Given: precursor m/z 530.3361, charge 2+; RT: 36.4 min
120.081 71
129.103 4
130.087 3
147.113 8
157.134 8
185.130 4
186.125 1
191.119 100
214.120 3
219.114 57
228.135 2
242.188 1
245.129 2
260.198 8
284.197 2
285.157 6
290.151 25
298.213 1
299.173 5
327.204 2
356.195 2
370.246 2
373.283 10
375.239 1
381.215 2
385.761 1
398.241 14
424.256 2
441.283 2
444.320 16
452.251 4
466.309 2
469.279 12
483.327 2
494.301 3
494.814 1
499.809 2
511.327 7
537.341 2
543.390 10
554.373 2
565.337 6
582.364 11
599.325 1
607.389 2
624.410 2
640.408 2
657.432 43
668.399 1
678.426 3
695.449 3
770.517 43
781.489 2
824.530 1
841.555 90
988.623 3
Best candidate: AFALNVALLK
Estimated probability: 99%
PTMs: none
Error: +8.3 ppm
Bonds covered: 9 of 9
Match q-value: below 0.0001
From protein: Acetylglutamate kinase (argB, Q72C18)
Protein positions: 46-55
Order taken from the database: none
Labelled peaks:
120.081 71 immonium F
129.103 4 y1-H2O
130.087 3 y1-NH3
147.113 8 y1
157.134 8 AL-CO internal
185.130 4 AL internal
186.125 1 NV-CO internal
191.119 100 a2
214.120 3 NV internal
219.114 57 b2
228.135 2 LN internal
242.188 1 y2-H2O
245.129 2 ?
260.198 8 y2
284.197 2 VAL internal
285.157 6 NVA internal
290.151 25 b3
298.213 1 ALL internal
299.173 5 ALN internal
327.204 2 LNV internal
356.195 2 ?
370.246 2 ?
373.283 10 y3
375.239 1 ?
381.215 2 ?
385.761 1 y7 2+
398.241 14 ALNV internal
424.256 2 ?
441.283 2 ?
444.320 16 y4
452.251 4 ?
466.309 2 ?
469.279 12 ?
483.327 2 ?
494.301 3 ?
494.814 1 y9 2+
499.809 2 ?
511.327 7 ?
537.341 2 ?
543.390 10 y5
554.373 2 ?
565.337 6 ?
582.364 11 ?
599.325 1 b6-NH3
607.389 2 ?
624.410 2 ?
640.408 2 y6-NH3
657.432 43 y6
668.399 1 ?
678.426 3 ?
695.449 3 ?
770.517 43 y7
781.489 2 ?
824.530 1 y8-NH3
841.555 90 y8
988.623 3 y9

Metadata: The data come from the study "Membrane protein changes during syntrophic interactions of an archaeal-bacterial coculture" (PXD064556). The study's record names Nitratidesulfovibrio vulgaris str. Hildenborough and Methanococcus maripaludis S2. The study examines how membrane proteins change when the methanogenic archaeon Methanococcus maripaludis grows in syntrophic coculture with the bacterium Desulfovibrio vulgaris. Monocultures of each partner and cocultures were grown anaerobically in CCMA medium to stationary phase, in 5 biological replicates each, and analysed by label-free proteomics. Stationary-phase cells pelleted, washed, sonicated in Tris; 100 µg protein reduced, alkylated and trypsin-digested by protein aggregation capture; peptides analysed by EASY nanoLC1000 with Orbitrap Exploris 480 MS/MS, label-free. The sample: material: whole cells; medium: CCMA medium, anaerobic, 37 °C; time: stationary phase. The protein sample was treated with trypsin for digestion. Acquisition details: instrument Orbitrap Exploris 480, fragmentation HCD.